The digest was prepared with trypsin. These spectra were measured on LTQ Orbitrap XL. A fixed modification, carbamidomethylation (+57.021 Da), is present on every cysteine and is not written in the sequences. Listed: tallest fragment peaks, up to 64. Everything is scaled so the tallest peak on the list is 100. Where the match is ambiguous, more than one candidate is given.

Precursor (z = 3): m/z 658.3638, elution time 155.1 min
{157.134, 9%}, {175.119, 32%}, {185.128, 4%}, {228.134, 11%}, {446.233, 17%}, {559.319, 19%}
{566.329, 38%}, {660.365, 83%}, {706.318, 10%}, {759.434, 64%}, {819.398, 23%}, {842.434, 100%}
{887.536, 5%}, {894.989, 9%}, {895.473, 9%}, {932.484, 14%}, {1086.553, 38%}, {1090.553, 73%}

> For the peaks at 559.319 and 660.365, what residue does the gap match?
Delta = 101.046; match: threonine (T) (residue mass 101.048).

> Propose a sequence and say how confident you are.
LADGTRLDPFKVTLVGDR, probability 90%

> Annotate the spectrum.
157.13  a2
175.12  y1
185.13  b2
446.23  y4
559.32  y5
566.33  y10 2+
660.37  y6
759.43  y7
842.43  b8
887.54  y8
894.99  y16 2+
1086.55  b10